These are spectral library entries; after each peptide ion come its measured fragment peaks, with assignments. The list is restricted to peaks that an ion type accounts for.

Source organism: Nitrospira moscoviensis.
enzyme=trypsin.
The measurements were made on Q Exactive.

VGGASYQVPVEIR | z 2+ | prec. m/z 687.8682
101.071 16 immonium Q
129.102 27 a(2)
136.075 30 immonium Y
157.096 16 b(2)
158.092 12 y(1)-NH3
175.118 59 y(1)
201.123 16 VE-CO internal
214.118 36 b(3)
229.116 11 VE internal
257.159 12 a(4)
271.176 8 y(2)-NH3
273.118 10 GGAS internal
285.153 10 b(4)
288.201 30 y(2)
292.128 9 YQ internal
613.365 100 y(5)
712.433 37 y(6)
823.464 12 y(7)-NH3
840.493 39 y(7)
1003.553 27 y(8)
Certainty: 99%

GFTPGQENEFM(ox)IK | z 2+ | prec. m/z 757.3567
120.081 54 immonium F
129.103 100 y(1)-H2O
130.087 21 y(1)-NH3
147.113 40 y(1)
177.103 79 a(2)
205.098 57 b(2)
242.187 10 y(2)-H2O
260.198 16 y(2)
283.141 28 PGQ internal
288.137 8 b(3)-H2O
306.146 15 b(3)
407.233 15 y(3)
412.181 7 PGQE internal
490.303 9 y(4)-CH4SO
554.305 21 y(4)
572.788 20 y(10)-CH4SO++
604.786 22 y(10)++
655.268 8 PGQENE internal
1047.521 14 y(9)-CH4SO
1111.520 16 y(9)
1144.567 23 y(10)-CH4SO
1208.573 17 y(10)
Certainty: 99%

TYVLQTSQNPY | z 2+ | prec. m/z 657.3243
101.072 17 immonium Q
136.076 25 immonium Y
182.081 4 y(1)
237.124 71 a(2)
265.119 63 b(2)
279.134 100 y(2)
341.218 6 VLQ internal
364.188 27 b(3)
393.179 6 y(3)
431.187 4 TSQN internal
Certainty: 98%